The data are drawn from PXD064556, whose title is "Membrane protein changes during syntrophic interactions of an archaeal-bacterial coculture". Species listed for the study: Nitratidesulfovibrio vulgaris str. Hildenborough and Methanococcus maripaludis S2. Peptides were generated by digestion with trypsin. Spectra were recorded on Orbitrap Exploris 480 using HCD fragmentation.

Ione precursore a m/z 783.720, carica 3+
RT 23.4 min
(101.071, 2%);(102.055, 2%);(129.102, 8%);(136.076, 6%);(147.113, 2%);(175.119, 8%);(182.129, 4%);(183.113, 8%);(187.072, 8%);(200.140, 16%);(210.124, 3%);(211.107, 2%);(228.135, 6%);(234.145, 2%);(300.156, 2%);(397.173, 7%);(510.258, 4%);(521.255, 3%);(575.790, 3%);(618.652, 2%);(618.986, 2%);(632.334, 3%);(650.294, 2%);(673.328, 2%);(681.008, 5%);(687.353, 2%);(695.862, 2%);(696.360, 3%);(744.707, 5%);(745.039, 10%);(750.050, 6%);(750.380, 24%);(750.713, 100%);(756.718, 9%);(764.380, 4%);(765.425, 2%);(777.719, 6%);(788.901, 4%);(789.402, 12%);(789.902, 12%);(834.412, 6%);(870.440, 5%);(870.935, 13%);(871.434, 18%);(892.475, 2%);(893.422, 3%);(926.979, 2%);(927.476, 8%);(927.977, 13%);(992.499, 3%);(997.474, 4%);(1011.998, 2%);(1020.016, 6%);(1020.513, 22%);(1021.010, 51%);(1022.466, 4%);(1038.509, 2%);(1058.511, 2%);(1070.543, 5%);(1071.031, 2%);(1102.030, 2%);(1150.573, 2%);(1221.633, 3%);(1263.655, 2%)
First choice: RADLTYNYMSELKKDESASK
Reliability: fairly confident, 90%
Modified residues: none; Theoretical neutral mass: 2348.1318 Da; Explained intensity: 11%; Backbone bonds with an ion: 8 of 19; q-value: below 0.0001; From protein: Replication protein A (rpa, Q6LYF9); Order taken from the database: R1-N7, S10-L12, K14-D15, E16-A18
What each peak is: 102.055 is imm(E), 129.102 is y1-H2O, 136.076 is imm(Y), 147.113 is y1, 234.145 is y2, 521.255 is y5, 764.380 is y7, 777.719 is parent-H2O+++, 834.412 is b7, 892.475 is y8, 997.474 is b8, 1058.511 is b18++, 1102.030 is b19++, 1221.633 is y11